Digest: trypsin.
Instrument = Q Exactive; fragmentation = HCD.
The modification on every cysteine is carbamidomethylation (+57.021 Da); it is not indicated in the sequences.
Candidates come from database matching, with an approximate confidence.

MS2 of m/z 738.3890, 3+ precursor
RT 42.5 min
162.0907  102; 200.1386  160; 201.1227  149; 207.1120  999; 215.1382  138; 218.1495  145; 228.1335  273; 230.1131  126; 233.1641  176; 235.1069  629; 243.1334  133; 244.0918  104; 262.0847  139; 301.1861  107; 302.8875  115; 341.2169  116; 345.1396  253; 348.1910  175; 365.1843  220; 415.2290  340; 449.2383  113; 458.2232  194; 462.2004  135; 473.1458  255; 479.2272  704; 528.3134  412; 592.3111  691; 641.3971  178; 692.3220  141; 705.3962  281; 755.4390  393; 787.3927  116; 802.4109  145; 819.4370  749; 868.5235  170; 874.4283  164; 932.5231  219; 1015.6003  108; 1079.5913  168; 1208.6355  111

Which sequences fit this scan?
{"SFLTQDLSLEFLNLINM[Oxidation]AK": "secure"}

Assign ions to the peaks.
207.1120 -> a2; 819.4370 -> y7; 479.2272 -> y4; 592.3111 -> y5; 235.1069 -> b2; 528.3134 -> y5-64; 755.4390 -> y7-64; 415.2290 -> y4-64; 705.3962 -> y6; 228.1335 -> int. LN; 345.1396 -> int. TQD; 365.1843 -> y3; 932.5231 -> y8; 458.2232 -> int. LTQD; 641.3971 -> y6-64; 348.1910 -> b3; 868.5235 -> y8-64; 1079.5913 -> y9; 874.4283 -> b8-18; 200.1386 -> y2-18; 201.1227 -> y2-17; 802.4109 -> y7-17; 218.1495 -> y2; 692.3220 -> b6; 262.0847 -> int. NM[Oxidation]; 215.1382 -> int. LT; 462.2004 -> y4-17; 243.1334 -> int. LE; 230.1131 -> int. TQ; 787.3927 -> b7-18; 341.2169 -> int. LNL; 449.2383 -> b4; 1208.6355 -> y10; 301.1861 -> y3-64; 244.0918 -> int. QD

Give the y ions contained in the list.
y2, y3, y4, y5, y6, y7, y8, y9 and y10.

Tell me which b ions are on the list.
b2, b3, b4 and b6.